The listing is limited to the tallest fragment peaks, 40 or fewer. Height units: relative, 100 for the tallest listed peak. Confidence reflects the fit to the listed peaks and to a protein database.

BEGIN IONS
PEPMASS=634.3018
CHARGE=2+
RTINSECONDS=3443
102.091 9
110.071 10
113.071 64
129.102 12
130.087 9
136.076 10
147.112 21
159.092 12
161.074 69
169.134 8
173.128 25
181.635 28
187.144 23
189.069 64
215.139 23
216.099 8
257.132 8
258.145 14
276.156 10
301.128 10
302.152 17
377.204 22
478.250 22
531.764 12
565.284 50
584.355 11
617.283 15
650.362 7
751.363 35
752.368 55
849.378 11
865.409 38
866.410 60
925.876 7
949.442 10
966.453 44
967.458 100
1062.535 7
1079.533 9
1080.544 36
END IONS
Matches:
- GMLTNWSTTEK (very high, 99%)
Modifications: none | Formula: C54H86N14O19S | Calculated monoisotopic mass: 1266.5914 Da | Precursor error: -1.9 ppm | Share of listed intensity explained: 52% | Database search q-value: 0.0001 | Observed mass: 1266.589 Da
Peaks accounted for: y1-H2O 129.102 | y1-NH3 130.087 | y1 147.112 | Imm-W 159.092 | a2 161.074 | LT-CO internal 187.144 | b2 189.069 | LT internal 215.139 | TN internal 216.099 | y2-H2O 258.145 | y2 276.156 | NW internal 301.128 | b3 302.152 | y3 377.204 | y4 478.250 | y9-NH3^2+ 531.764 | y5 565.284 | y6 751.363 | y7 865.409 | y8 966.453 | y9 1079.533

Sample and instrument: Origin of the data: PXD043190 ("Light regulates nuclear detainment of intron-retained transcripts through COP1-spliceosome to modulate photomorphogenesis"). Taxon: Arabidopsis thaliana. Protein cleavage by trypsin. Spectra were acquired by HCD fragmentation; the instrument was Orbitrap Fusion.